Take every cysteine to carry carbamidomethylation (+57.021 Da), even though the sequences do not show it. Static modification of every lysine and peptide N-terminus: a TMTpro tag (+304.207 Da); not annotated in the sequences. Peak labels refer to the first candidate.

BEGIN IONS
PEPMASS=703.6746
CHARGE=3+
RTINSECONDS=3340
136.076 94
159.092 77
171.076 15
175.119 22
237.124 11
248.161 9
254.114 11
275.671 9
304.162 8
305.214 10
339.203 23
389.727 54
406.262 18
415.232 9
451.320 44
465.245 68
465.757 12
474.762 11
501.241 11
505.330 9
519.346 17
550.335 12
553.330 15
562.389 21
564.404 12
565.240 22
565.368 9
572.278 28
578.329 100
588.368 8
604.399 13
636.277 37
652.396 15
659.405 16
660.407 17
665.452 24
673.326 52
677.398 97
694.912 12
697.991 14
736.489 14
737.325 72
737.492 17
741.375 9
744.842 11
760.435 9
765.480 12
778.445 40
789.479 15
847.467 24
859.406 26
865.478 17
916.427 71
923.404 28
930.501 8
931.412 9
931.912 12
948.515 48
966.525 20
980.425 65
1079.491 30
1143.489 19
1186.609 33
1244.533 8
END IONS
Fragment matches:
m/z 578.329: b2
m/z 677.398: b3
m/z 136.076: immonium Y
m/z 159.092: immonium W
m/z 737.325: y6
m/z 916.427: y8-CH4SO
m/z 465.245: b1
m/z 980.425: y8
m/z 673.326: y6-CH4SO
m/z 948.515: b6-H2O
m/z 778.445: b4
m/z 636.277: y5
m/z 1186.609: b8
m/z 1079.491: y9-CH4SO
m/z 572.278: y5-CH4SO
m/z 923.404: y7
m/z 859.406: y7-CH4SO
m/z 847.467: b5-H2O
m/z 175.119: y1
m/z 565.240: y4
m/z 966.525: b6
m/z 1143.489: y9
m/z 865.478: b5
m/z 697.991: prec-NH3³⁺
m/z 550.335: a2
m/z 501.241: y4-CH4SO
m/z 305.214: tag ion
m/z 760.435: b4-H2O
m/z 304.162: y2
m/z 1244.533: y10
Best candidate: CIVTSTYGWTANM[+15.9949]ER [99%]
Modified residues: oxidation on M13 | Chemical formula: C84[13C]7H142N22[15N]2O29S2 | Calculated monoisotopic mass: 2107.9992 Da | Precursor error: +1.3 ppm | Share of listed intensity explained: 69% | Cleavages seen: 13 of 14 | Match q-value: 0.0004 | Stretches of unproven order: N12-M13

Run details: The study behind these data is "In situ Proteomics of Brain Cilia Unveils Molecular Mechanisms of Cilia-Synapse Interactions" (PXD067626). Source organism: Mus musculus. Peptides were generated by digestion with trypsin. The peptide ions were fragmented by HCD.